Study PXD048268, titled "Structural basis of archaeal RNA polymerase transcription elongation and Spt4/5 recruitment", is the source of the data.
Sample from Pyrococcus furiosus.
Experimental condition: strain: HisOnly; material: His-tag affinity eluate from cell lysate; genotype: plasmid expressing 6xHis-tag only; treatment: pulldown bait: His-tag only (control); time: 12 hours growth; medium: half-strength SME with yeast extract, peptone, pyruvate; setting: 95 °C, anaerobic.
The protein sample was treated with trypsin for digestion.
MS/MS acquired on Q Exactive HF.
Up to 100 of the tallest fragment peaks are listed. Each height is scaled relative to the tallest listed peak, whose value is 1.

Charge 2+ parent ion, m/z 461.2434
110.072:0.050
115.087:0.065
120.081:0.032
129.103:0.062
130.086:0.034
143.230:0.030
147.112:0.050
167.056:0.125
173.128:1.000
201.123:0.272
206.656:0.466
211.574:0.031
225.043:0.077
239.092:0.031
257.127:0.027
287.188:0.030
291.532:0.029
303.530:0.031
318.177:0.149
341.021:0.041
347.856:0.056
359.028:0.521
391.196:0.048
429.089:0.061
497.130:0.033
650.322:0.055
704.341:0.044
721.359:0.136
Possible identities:
- SLAANFNGK (confidence 99%)
Chemical formula: C40H64N12O13; Explained intensity: 51%; Backbone bonds with an ion: 4 of 8; Protein match: acetate--CoA ligase (ADP-forming) (PFDSM3638_01105, A0A5C0XNE9); Measured neutral mass: 920.472 Da; Stretches of unproven order: S1-L2, A4-F6, N7-G8
Interpreted peaks:
| m/z | ion |
|---|---|
| 147.112 | y1 |
| 318.177 | y3 |
| 650.322 | y6 |
| 721.359 | y7 |
| 201.123 | b2 |
| 129.103 | y1-H2O |
| 130.086 | y1-NH3 |
| 704.341 | y7-NH3 |
| 173.128 | a2 |
| 120.081 | imm(F) |